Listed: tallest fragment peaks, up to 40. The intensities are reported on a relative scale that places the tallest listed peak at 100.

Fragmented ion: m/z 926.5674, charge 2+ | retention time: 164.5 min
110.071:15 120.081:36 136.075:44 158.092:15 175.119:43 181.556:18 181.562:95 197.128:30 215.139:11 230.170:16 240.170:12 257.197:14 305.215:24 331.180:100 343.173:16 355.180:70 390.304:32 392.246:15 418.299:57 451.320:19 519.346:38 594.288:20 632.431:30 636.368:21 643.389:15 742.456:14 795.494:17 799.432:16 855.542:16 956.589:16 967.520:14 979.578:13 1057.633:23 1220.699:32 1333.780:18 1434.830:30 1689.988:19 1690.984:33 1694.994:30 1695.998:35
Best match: (+304.21)-LTIYTTLVGLLNAR
Probability: 0.99
Theoretical neutral mass: 1851.1154 Da
Mass error: +2.6 ppm
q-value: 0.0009
Protein match: Nuclear cap-binding protein subunit 1 (NCBP1, Q09161)
Position in protein: 83-96
Organism: Homo sapiens
Order taken from the database: G9-A13
Explained peaks: 136.075 = Y immonium, 158.092 = y1-17, 175.119 = y1, 197.128 = internal TI-18, 215.139 = internal TI, 305.215 = tag ion, 343.173 = y3-17, 390.304 = a1, 418.299 = b1, 519.346 = b2, 632.431 = b3, 643.389 = y6, 742.456 = y7, 795.494 = b4, 855.542 = y8, 956.589 = y9, 979.578 = b6-18, 1057.633 = y10, 1220.699 = y11, 1333.780 = y12, 1434.830 = y13

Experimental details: The material is from Homo sapiens. The sample: strain: HEK293T; material: cell lysate; extract: DBIA-labelled cysteine peptides, streptavidin enrichment. Digestion of the proteins employed trypsin. The fragmentation method was HCD, and the measurements were made on Orbitrap Eclipse.